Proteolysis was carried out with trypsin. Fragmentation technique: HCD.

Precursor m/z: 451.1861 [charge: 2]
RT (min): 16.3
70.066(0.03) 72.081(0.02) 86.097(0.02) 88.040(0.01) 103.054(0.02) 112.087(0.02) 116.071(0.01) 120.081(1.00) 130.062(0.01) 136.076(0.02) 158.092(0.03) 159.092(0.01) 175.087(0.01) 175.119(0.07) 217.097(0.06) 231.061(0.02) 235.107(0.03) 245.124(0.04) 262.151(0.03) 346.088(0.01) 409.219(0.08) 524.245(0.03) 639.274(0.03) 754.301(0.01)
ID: FN(deam)DDFSR [0.99]
Modifications: deamidation on N2 | Elemental formula: C39H52N10O15 | Calculated mass: 900.3614 Da | Error: -4.1 ppm | Matched intensity: 87% | Cleavages seen: 6 of 6 | Neutral mass: 900.358 Da | Residues the ladder does not order: none
Peak assignments: 88.040 (D immonium) | 112.087 (R-NH3 immonium) | 120.081 (F immonium) | 158.092 (y1-NH3) | 175.119 (y1) | 231.061 (int N(deam)D) | 235.107 (a2) | 245.124 (y2-NH3) | 262.151 (y2) | 346.088 (int N(deam)DD) | 409.219 (y3) | 524.245 (y4) | 639.274 (y5) | 754.301 (y6)